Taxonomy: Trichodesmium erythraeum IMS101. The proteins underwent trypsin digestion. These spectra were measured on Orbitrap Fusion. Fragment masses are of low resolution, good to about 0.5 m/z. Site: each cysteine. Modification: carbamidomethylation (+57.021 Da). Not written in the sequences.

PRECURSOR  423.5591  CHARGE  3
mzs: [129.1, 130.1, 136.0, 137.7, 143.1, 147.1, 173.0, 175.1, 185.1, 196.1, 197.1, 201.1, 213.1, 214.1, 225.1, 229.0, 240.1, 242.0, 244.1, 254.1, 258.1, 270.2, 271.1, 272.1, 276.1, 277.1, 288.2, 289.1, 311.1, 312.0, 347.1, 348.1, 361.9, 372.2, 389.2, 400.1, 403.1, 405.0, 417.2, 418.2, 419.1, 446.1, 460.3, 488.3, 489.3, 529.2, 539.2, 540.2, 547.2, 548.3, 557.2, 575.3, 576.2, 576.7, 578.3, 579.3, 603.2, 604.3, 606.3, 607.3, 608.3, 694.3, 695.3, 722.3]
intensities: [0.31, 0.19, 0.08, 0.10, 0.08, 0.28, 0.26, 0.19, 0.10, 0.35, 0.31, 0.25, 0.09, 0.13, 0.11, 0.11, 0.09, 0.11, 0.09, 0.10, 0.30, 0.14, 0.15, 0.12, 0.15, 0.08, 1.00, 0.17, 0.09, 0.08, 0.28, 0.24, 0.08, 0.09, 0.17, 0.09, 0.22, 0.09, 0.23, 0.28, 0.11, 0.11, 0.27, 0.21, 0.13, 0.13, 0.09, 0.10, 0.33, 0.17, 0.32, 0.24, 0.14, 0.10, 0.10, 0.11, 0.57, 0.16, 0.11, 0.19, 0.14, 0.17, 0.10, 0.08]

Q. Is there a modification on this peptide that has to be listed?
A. No, none to report.

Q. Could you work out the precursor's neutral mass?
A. M = (m/z − 1.00728) × 3 = 1267.655 Da.

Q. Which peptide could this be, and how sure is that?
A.
1. RIFASFEAAEK, 0.99

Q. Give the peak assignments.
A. 147.1: y1; 276.1: y2; 347.1: y3; 418.2: y4; 547.2: y5; 694.3: y6; 557.2: y10^2; 270.2: b2; 488.3: b4; 575.3: b5; 288.2: b5^2; 722.3: b6; 361.9: b6^2; 258.1: y2-H2O; 389.2: a3; 129.1: a1 or y1-H2O; 400.1: y4-H2O or b3-NH3; 417.2: b3 or b7-H2O^2; 419.1: y4 M+1; 695.3: y6 M+1

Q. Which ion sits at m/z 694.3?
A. Identity of m/z 694.3: y6 - the last 6 residues (FEAAEK), charge 1+.